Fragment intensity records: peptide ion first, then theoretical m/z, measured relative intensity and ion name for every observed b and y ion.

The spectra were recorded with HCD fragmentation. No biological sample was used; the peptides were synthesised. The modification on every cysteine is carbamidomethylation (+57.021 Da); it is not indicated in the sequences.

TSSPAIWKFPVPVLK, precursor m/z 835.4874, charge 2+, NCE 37
147.113:234 [y1]
189.087:56 [b2]
260.197:487 [y2]
276.119:13 [b3]
359.265:57 [y3]
373.172:33 [b4]
444.209:142 [b5]
456.318:1000 [y4]
555.386:34 [y5]
557.293:73 [b6]
558.298:12 [b10²⁺]
613.887:10 [y10²⁺]
652.439:408 [y6]
697.932:59 [y12²⁺]
741.448:30 [y13²⁺]
799.508:347 [y7]
927.603:192 [y8]
1018.536:113 [b9]
1113.682:279 [y9]
1115.588:26 [b10]
1214.657:54 [b11]
1226.766:70 [y10]
1297.803:35 [y11]
1394.856:29 [y12]

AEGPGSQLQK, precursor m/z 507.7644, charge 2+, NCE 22
147.113:84 [y1]
201.087:276 [b2]
258.108:98 [b3]
275.171:38 [y2]
330.687:2 [y6²⁺]
355.161:3 [b4]
379.214:230 [y7²⁺]
388.255:25 [y3]
407.725:1000 [y8²⁺]
412.183:11 [b5]
472.246:71 [y9²⁺]
516.314:25 [y4]
603.346:23 [y5]
627.273:9 [b7]
660.367:46 [y6]
740.357:22 [b8]
757.420:134 [y7]
814.442:464 [y8]
868.416:57 [b9]

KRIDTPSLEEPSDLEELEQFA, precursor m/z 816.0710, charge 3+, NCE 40
237.123:1000 [y2]
285.203:110 [b2]
307.685:37 [b5²⁺]
398.287:43 [b3]
399.727:90 [b7²⁺]
456.269:65 [b8²⁺]
513.314:661 [b4]
520.790:155 [b9²⁺]
585.312:247 [b10²⁺]
614.362:283 [b5]
633.838:49 [b11²⁺]
677.354:66 [b12²⁺]
734.868:694 [b13²⁺]
791.410:288 [b14²⁺]
798.447:264 [b7]
855.931:254 [b15²⁺]
911.531:248 [b8]
920.452:178 [b16²⁺]
976.994:64 [b17²⁺]
1040.573:594 [b9]
1169.616:860 [b10]
1468.728:115 [b13]

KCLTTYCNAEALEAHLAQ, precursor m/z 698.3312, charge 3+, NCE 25
147.076:1000 [y1]
218.114:111 [y2]
391.214:85 [y7²⁺]
402.217:174 [b3]
426.732:45 [y8²⁺]
464.207:57 [b7²⁺]
468.257:160 [y4]
503.265:165 [b4]
521.228:210 [b8²⁺]
539.294:337 [y5]
556.747:846 [b9²⁺]
604.312:286 [b5]
621.268:362 [b10²⁺]
656.787:334 [b11²⁺]
668.336:752 [y6]
713.329:75 [b12²⁺]
767.376:358 [b6]
781.420:694 [y7]
852.457:972 [y8]
881.898:154 [b15²⁺]
927.406:245 [b7]
938.440:297 [b16²⁺]
973.959:991 [b17²⁺]
981.500:508 [y9]
1041.449:148 [b8]
1052.537:178 [y10]
1112.486:157 [b9]
1166.580:95 [y11]
1241.529:77 [b10]
1312.566:84 [b11]

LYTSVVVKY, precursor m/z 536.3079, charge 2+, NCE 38
182.081:199 [y1]
277.155:366 [b2]
310.176:1000 [y2]
378.202:61 [b3]
409.245:358 [y3]
508.313:179 [y4]
607.381:87 [y5]
694.413:122 [y6]
762.440:17 [b7]
795.461:285 [y7]
958.524:92 [y8]

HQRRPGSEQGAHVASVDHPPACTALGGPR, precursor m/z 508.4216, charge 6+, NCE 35
136.589:23 [y2²⁺]
165.100:13 [y3²⁺]
175.119:97 [y1]
193.611:11 [y4²⁺]
250.153:40 [y5²⁺]
272.172:83 [y2]
289.667:9 [b4²⁺]
329.193:91 [y3]
378.523:8 [b10³⁺]
386.215:1000 [y4]
422.226:6 [b3]
447.889:322 [b12³⁺]
474.742:31 [b8²⁺]
480.912:109 [b13³⁺]
499.299:390 [y5]
504.591:94 [b14³⁺]
533.601:45 [b15³⁺]
548.782:24 [y11²⁺]
567.282:71 [b10²⁺]
570.336:107 [y6]
602.800:285 [b11²⁺]
604.966:222 [b17³⁺]
650.653:201 [b18³⁺]
671.330:252 [b12²⁺]
683.004:30 [b19³⁺]
720.864:12 [b13²⁺]
739.034:61 [b21³⁺]
756.382:20 [b14²⁺]
792.377:47 [b22³⁺]
906.946:165 [b17²⁺]
975.476:62 [b18²⁺]

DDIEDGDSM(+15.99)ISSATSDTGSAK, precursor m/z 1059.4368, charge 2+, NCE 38
147.113:196 [y1]
218.150:215 [y2]
231.061:551 [b2]
305.182:259 [y3]
344.145:320 [b3]
362.203:529 [y4]
463.251:1000 [y5]
578.278:278 [y6]
665.310:504 [y7]
766.358:418 [y8]
837.395:275 [y9]
924.427:435 [y10]
1011.459:984 [y11]
1124.543:297 [y12]

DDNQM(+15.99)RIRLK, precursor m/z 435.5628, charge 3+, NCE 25
147.113:22 [y1]
231.061:211 [b2]
260.197:7 [y2]
265.195:2 [y4²⁺]
343.245:41 [y5²⁺]
345.104:20 [b3]
388.653:5 [b6²⁺]
416.298:13 [y3]
416.763:126 [y6²⁺]
473.163:11 [b4]
480.792:241 [y7²⁺]
523.246:31 [b8²⁺]
529.382:13 [y4]
537.814:1000 [y8²⁺]
579.788:43 [b9²⁺]
595.327:265 [y9²⁺]
620.198:3 [b5]
776.299:1 [b6]

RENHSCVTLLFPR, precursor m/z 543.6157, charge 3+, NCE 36
175.119:203 [y1]
269.130:432 [b4²⁺]
272.172:217 [y2]
286.151:50 [b2]
312.646:365 [b5²⁺]
392.661:488 [b6²⁺]
400.194:300 [b3]
419.240:297 [y3]
442.196:149 [b7²⁺]
492.719:95 [b8²⁺]
532.324:656 [y4]
537.253:325 [b4]
549.261:22 [b9²⁺]
624.285:197 [b5]
645.408:483 [y5]
746.456:1000 [y6]
784.315:99 [b6]
845.524:337 [y7]
883.384:19 [b7]
984.432:15 [b8]
1005.555:220 [y8]
1092.587:110 [y9]

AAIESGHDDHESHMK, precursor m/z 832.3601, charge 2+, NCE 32
256.166:523 [b3]
278.153:470 [y2]
415.212:381 [y3]
502.244:488 [y4]
568.233:203 [y9²⁺]
596.744:356 [y10²⁺]
640.260:1000 [y11²⁺]
693.787:584 [b13²⁺]
704.781:489 [y12²⁺]
759.307:526 [b14²⁺]
761.323:667 [y13²⁺]
768.346:852 [y6]
796.842:203 [y14²⁺]
883.373:346 [y7]
896.374:589 [b9]
998.400:567 [y8]
1033.433:223 [b10]
1135.458:497 [y9]
1162.476:383 [b11]
1192.480:362 [y10]
1249.508:441 [b12]
1279.512:788 [y11]
1408.555:319 [y12]